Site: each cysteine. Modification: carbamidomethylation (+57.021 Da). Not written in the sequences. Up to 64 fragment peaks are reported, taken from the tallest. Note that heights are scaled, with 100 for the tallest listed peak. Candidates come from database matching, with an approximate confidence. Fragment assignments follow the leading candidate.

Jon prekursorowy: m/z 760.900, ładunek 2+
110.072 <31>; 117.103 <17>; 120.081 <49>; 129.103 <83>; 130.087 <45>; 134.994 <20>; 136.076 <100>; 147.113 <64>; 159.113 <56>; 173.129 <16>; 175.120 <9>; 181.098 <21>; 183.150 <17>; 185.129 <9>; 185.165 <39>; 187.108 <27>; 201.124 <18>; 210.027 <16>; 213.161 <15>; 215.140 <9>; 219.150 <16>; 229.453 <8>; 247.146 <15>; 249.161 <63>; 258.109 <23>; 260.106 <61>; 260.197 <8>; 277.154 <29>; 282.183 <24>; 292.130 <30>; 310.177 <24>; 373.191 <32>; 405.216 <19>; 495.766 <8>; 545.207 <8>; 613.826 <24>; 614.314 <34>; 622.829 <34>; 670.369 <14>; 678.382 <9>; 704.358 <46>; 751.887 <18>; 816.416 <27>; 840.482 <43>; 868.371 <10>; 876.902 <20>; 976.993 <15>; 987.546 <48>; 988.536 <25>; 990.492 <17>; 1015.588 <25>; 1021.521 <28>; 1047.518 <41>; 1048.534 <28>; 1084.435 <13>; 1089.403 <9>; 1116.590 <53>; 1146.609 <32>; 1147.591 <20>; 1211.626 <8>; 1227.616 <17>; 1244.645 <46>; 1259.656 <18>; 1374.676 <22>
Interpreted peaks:
147.113,y1
310.177,y2
670.369,y5
840.482,y7
987.546,y8
1116.590,y9
1244.645,y10
622.829,y10++
704.358,y11++
277.154,b2
405.216,b3
1211.626,b10
1374.676,b11
129.103,y1-H2O
130.087,y1-NH3
1227.616,y10-NH3
613.826,y10-H2O++
614.314,y10-NH3++
1047.518,b9-NH3
249.161,a2
751.887,p-H2O++
258.109,QE internal
292.130,YQ internal
120.081,immonium F
136.076,immonium Y
Putative IDs:
#1 LYQEFGIRGFYK | very high
Modifications: none; Cleavages seen: 8 of 11; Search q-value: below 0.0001; Protein match: Mitochondrial carnitine/acylcarnitine carrier protein (Slc25a20, Q9Z2Z6); Organism: Mus musculus

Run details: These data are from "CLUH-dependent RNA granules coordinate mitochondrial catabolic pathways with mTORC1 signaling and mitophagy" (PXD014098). Sample origin: Mus musculus. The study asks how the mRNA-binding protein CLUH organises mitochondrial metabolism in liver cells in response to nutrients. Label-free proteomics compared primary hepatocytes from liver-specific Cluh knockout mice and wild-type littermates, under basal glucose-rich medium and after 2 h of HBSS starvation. Recorded for this sample: material: primary hepatocytes; genotype: liver-specific Cluh knockout. Proteolytic enzyme: trypsin. Fragment spectra were generated by HCD and measured on Q Exactive.